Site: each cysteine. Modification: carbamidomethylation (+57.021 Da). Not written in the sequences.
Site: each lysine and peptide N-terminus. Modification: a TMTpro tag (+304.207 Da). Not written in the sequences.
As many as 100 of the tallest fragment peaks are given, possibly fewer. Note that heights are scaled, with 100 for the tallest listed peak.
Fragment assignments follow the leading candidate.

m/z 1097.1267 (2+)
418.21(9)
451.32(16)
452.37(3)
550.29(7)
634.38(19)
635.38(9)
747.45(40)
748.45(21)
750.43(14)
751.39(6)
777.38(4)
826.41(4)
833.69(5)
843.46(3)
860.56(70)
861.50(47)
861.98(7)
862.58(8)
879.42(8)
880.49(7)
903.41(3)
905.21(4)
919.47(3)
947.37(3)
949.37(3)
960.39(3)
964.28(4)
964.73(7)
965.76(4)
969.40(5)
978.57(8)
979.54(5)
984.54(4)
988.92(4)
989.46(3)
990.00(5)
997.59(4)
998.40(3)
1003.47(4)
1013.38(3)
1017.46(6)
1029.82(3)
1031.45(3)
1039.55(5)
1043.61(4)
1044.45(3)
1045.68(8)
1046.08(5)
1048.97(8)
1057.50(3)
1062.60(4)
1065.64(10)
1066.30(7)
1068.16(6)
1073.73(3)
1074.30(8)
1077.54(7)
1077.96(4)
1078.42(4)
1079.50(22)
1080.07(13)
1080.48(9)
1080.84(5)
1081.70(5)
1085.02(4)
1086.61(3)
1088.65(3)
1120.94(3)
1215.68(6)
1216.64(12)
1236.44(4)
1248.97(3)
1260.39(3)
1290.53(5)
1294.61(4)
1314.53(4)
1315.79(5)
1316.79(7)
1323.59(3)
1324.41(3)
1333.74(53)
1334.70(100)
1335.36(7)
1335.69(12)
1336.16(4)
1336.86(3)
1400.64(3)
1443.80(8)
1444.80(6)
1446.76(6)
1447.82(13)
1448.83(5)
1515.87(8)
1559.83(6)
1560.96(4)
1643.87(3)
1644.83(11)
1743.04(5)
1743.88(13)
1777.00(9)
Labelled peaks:
| m/z | ion |
|---|---|
| 451.32 | y1 +K |
| 550.29 | y2 +V |
| 750.43 | y4 +AE |
| 879.42 | y5 +E |
| 978.57 | y6 +V |
| 1333.74 | y9 +PEE |
| 1446.76 | y10 +L |
| 1559.83 | y11 +L |
| 418.21 | b1 +L |
| 634.38 | b3 +SE |
| 747.45 | b4 +L |
| 860.56 | b5 +L |
| 1086.61 | b7 +PE |
| 1215.68 | b8 +E |
| 1443.80 | b10 +VE |
| 1643.87 | b12 +AE |
| 1743.04 | b13 +V |
| 1315.79 | y9-H2O |
| 1316.79 | y9-NH3 |
| 452.37 | y1 M+1 |
| 635.38 | b3 M+1 |
| 748.45 | b4 M+1 |
| 751.39 | y4 M+1 |
| 861.50 | b5 M+1 |
| 979.54 | y6 M+1 |
| 1444.80 | b10 M+1 |
| 1560.96 | y11 M+1 |
Top hit: LSELLPEEVEAEVK
P(correct): 0.99
Elemental formula: C86[13C]14H167N17[15N]4O32
Calculated monoisotopic mass: 2192.2437 Da
Precursor mass error: -2.2 ppm
Cleavages seen: 10 of 13
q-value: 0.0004
From protein: Nucleolar protein 58 (NOP58, Q9Y2X3)
Residues: 222-235

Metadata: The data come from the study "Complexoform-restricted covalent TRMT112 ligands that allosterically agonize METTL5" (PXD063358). Sample organism: Homo sapiens. Conditions of this sample: strain: Ramos; material: cells; extract: streptavidin enrichment of probe-labelled proteins (protein-directed ABPP); method: TMT multiplex, MS3, Orbitrap; multiplexed conditions: DMSO or competitors FWG-1A, FWG-1B, FWG-2A, FWG-2B (50 µM, 3 h) followed by alkyne probes FWG-3A, FWG-3B, FWG-4A, FWG-4B (10 µM, 1 h); fraction: 05. Digested with trypsin. MS/MS fragmentation: CID. Fragments were measured at unit resolution, so match them within 0.5 m/z.